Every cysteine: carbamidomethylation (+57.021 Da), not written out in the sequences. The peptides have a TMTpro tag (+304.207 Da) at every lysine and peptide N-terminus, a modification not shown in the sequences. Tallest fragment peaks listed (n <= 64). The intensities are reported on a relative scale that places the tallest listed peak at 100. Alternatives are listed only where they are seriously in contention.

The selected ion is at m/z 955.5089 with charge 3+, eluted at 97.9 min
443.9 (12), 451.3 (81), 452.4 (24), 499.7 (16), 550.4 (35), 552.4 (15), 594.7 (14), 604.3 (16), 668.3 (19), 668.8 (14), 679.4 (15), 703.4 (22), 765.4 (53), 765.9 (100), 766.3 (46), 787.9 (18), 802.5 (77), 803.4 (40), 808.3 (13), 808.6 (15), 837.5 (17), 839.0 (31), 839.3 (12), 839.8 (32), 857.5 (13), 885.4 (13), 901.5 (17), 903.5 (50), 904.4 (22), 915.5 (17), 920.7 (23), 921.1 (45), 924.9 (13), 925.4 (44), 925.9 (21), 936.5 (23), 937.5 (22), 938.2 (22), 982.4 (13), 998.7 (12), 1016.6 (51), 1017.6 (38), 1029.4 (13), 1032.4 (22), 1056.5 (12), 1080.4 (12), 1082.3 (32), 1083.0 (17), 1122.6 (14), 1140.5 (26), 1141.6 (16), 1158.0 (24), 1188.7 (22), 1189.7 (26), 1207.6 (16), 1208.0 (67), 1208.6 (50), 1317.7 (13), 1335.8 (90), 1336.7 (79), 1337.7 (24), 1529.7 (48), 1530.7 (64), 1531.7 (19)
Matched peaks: 451.3 [y1 +K], 550.4 [y2 +V], 679.4 [y3 +E], 936.5 [y6 +GAE], 1140.5 [y8 +GF], 1529.7 [y11 +PYE], 765.9 [y11(2+)], 839.0 [y12(2+) +F], 925.4 [y14(2+) +N(deam)G], 1032.4 [y16(2+) +TL], 604.3 [b3 +GLE], 703.4 [b4 +V], 802.5 [b5 +V], 903.5 [b6 +T], 1016.6 [b7 +L], 1188.7 [b9 +N(deam)G], 1335.8 [b10 +F], 668.3 [b10(2+)], 1158.0 [b19(2+)], 1208.0 [b20(2+) +V], 885.4 [b6-H2O], 998.7 [b7-H2O], 1317.7 [b10-H2O], 452.4 [y1 13C], 803.4 [b5 13C], 904.4 [b6 13C], 1017.6 [b7 13C], 1141.6 [y8 13C], 1336.7 [b10 13C]
Peptide matches: {"GLEVVTLN(deam)GFPYEGFGAEEVK": 0.95}
PTMs: deamidation on N8 | Calculated monoisotopic mass: 2863.5141 Da | Mass error: -3.2 ppm | Share of listed intensity explained: 59% | Bond coverage: 12 of 20 | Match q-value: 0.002 | Protein match: Xylose isomerase-like TIM barrel domain-containing protein (KY5_6938, A0A291QKC0) | Precursor neutral mass: 2863.505 Da | Residues the ladder does not order: G1-E3, N8-G9, P11-E13, G14-F15, G16-E18

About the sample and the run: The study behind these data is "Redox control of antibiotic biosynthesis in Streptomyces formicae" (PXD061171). The origin of the sample is Streptomyces formicae. Experimental condition: material: whole-cell biomass; medium: SFM agar; time: 5 days growth. The proteins underwent trypsin digestion. Spectra from Orbitrap Eclipse, fragmentation method CID. Expect fragment mass errors of up to 0.5 m/z.